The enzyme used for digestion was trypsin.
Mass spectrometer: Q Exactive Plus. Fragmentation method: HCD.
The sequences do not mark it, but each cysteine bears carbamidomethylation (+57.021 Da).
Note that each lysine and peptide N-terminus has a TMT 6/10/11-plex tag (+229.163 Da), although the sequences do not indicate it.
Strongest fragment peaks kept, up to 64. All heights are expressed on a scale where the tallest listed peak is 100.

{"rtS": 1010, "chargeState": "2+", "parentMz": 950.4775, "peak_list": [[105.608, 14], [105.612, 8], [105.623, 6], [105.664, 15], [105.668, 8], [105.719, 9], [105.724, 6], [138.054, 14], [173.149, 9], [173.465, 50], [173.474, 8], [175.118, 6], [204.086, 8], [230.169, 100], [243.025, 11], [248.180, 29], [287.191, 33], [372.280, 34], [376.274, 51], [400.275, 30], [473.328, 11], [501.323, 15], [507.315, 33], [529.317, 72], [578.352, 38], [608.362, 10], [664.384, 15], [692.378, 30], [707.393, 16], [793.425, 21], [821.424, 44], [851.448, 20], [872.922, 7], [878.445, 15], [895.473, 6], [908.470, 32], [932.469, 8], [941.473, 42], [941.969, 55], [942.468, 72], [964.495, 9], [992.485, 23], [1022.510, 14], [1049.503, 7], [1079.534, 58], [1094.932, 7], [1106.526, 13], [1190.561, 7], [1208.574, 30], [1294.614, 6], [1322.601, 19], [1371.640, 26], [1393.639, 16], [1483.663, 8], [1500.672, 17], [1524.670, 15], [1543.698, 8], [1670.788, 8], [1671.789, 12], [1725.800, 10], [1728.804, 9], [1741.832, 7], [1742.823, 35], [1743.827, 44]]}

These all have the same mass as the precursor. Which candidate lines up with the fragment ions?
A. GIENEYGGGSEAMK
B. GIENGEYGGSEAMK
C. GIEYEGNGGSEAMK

Answer C: GIEYEGNGGSEAMK. Series b and y, matched ions: 17 for A, 17 for B and 23 for C.

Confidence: very strong, 99%
Labelled peaks: [(230.169, "whole tag"), (942.468, "parent-17^2 13C"), (529.317, "b3"), (1079.534, "y9"), (941.969, "parent-17^2"), (376.274, "y1"), (821.424, "b5"), (941.473, "parent-18^2"), (578.352, "y3"), (372.280, "a2"), (507.315, "y2"), (287.191, "b1"), (908.470, "y7"), (400.275, "b2"), (1208.574, "y10"), (692.378, "b4"), (1371.640, "y11"), (992.485, "b7"), (793.425, "a5"), (851.448, "y6"), (1322.601, "b11"), (1500.672, "y12"), (707.393, "y4"), (1393.639, "b12"), (501.323, "a3"), (664.384, "a4"), (1524.670, "b13"), (878.445, "b6"), (1022.510, "y8"), (1106.526, "b9"), (964.495, "a7"), (1483.663, "y12-17"), (1049.503, "b8"), (1190.561, "y10-18"), (1294.614, "a11")]